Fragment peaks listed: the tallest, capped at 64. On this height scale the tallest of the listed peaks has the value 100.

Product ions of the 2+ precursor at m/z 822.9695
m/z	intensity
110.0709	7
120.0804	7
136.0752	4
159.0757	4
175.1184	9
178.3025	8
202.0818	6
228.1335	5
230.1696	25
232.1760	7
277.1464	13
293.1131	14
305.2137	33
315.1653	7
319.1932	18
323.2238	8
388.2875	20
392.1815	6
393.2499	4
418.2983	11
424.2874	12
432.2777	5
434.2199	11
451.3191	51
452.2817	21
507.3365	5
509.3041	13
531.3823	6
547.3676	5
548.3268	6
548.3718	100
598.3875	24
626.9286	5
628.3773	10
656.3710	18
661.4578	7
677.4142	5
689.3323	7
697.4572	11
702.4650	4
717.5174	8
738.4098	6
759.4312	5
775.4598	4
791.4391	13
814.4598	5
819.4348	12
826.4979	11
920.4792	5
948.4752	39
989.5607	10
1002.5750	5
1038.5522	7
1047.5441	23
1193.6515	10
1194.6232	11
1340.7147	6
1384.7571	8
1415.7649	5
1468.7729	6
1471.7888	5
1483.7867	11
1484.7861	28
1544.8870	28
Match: [+304.2071]-FGFYEVFK[+304.2071] (prob. 99%)
PTMs: a TMTpro tag on the N-terminus and a TMTpro tag on K8; Chemical formula: C70[13C]14H119N11[15N]4O18; Precursor mass error: +2.2 ppm; Intensity explained: 43%; Backbone bonds with an ion: 7 of 7; Protein match: Solute carrier family 25 member 3 (Slc25a3, Q8VEM8); Species: Mus musculus; Neutral mass: 1643.924 Da
Fragment matches: 451.32: y1; 598.39: y2; 697.46: y3; 826.50: y4; 989.56: y5; 1193.65: y7; 452.28: b1; 509.30: b2; 656.37: b3; 819.43: b4; 948.48: b5; 1047.54: b6; 1194.62: b7; 424.29: a1; 628.38: a3; 791.44: a4; 920.48: a5; 814.46: precursor-NH3^2; 392.18: internal YEV; 120.08: immonium F; 136.08: immonium Y; 305.21: whole tag

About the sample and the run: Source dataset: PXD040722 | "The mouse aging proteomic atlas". Biological source: Mus musculus. The sample: strain: C57BL/6J; genotype: wild type; mixed in run: ages 6, 15, 24 and 30 months. Digested with trypsin. Spectrometer: Orbitrap Fusion Lumos.